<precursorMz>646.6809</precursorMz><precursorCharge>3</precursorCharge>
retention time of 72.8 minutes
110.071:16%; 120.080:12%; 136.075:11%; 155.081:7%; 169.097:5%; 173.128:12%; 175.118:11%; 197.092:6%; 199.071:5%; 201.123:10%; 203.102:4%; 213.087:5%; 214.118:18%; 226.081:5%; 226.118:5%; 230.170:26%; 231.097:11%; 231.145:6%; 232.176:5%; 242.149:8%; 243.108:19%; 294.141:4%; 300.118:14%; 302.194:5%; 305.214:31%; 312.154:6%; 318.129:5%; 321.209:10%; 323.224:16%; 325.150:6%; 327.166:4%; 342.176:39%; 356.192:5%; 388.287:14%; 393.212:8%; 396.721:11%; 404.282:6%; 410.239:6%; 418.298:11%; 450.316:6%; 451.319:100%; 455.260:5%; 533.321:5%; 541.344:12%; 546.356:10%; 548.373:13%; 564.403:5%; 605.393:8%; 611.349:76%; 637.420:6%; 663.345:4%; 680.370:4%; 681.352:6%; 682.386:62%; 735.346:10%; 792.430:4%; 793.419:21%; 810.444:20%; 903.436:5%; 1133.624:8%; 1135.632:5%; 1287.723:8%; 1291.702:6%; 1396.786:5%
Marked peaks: 451.319: y1, 611.349: y2, 682.386: y3, 810.444: y4, 214.118: b2, 342.176: b3, 455.260: b4, 792.430: y4-18, 793.419: y4-17, 197.092: b2-17, 325.150: b3-17, 680.370: b7-18, 681.352: b7-17, 173.128: int. VT-28, 201.123: int. VT, 203.102: int. TE-28, 213.087: int. TE-18, 231.097: int. TE, 242.149: int. QI, 243.108: int. NQ, 300.118: int. TES-18, 318.129: int. TES, 356.192: int. NQI, 305.214: tag ion
Top hit: VNQIGSVTESLQAC(cam)K(tmtpro) - 65%; else VNQIGSVTESIQAC(cam)K(tmtpro) - 30%
Leucine and isoleucine cannot be told apart here.
Measured neutral mass: 1937.021 Da

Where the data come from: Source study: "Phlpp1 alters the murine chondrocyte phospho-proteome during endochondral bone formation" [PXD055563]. The sample was obtained from Mus musculus. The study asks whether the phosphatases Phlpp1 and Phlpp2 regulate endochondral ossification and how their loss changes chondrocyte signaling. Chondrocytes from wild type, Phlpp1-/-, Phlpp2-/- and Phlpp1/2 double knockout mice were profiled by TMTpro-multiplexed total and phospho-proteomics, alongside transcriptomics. Conditions of this sample: material: chondrocytes; extract: total protein (unenriched); fraction: 10. The enzyme used for digestion was trypsin. Instrument = Orbitrap Fusion Lumos.